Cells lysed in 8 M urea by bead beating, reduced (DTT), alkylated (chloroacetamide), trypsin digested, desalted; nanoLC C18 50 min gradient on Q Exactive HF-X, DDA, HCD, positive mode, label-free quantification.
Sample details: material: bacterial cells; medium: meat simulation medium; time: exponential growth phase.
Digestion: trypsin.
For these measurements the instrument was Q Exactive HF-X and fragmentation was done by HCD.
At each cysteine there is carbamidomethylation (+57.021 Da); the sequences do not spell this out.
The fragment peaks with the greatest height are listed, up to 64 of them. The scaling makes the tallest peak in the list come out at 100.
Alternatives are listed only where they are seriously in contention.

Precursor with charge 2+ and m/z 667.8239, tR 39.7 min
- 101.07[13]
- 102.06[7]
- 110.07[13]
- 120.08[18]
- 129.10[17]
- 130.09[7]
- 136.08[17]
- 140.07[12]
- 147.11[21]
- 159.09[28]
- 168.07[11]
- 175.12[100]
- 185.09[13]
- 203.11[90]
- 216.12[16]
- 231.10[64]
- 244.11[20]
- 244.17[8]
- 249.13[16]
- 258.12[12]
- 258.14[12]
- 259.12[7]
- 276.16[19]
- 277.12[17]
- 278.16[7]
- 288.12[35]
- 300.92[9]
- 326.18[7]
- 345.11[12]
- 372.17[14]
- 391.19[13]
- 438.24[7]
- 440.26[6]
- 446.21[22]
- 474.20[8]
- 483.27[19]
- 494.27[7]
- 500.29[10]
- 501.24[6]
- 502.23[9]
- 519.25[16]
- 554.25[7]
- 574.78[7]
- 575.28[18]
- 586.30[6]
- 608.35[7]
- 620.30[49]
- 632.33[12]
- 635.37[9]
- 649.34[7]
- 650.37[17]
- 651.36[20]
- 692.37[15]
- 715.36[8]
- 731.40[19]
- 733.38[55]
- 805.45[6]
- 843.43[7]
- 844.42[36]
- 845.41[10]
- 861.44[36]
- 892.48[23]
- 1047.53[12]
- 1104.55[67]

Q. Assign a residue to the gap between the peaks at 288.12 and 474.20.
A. Spacing 186.08 -> tryptophan (W), residue mass 186.08.

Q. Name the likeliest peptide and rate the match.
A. TEGWQLTQDEK, confident

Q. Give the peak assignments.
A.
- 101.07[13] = Q immonium
- 102.06[7] = E immonium
- 110.07[13] = none
- 120.08[18] = none
- 129.10[17] = y1-H2O
- 130.09[7] = y1-NH3
- 136.08[17] = none
- 140.07[12] = none
- 147.11[21] = y1
- 159.09[28] = W immonium
- 168.07[11] = none
- 175.12[100] = none
- 185.09[13] = none
- 203.11[90] = a2
- 216.12[16] = internal GW-CO
- 231.10[64] = b2
- 244.11[20] = internal GW
- 244.17[8] = none
- 249.13[16] = none
- 258.12[12] = none
- 258.14[12] = none
- 259.12[7] = none
- 276.16[19] = y2
- 277.12[17] = none
- 278.16[7] = none
- 288.12[35] = b3
- 300.92[9] = none
- 326.18[7] = none
- 345.11[12] = none
- 372.17[14] = internal GWQ
- 391.19[13] = y3
- 438.24[7] = none
- 440.26[6] = none
- 446.21[22] = a4
- 474.20[8] = b4
- 483.27[19] = none
- 494.27[7] = none
- 500.29[10] = none
- 501.24[6] = y4-H2O
- 502.23[9] = y4-NH3
- 519.25[16] = y4
- 554.25[7] = none
- 574.78[7] = none
- 575.28[18] = none
- 586.30[6] = none
- 608.35[7] = none
- 620.30[49] = y5
- 632.33[12] = none
- 635.37[9] = none
- 649.34[7] = none
- 650.37[17] = none
- 651.36[20] = none
- 692.37[15] = none
- 715.36[8] = none
- 731.40[19] = none
- 733.38[55] = y6
- 805.45[6] = none
- 843.43[7] = y7-H2O
- 844.42[36] = y7-NH3
- 845.41[10] = none
- 861.44[36] = y7
- 892.48[23] = none
- 1047.53[12] = y8
- 1104.55[67] = y9

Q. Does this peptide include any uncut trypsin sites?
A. No site was missed.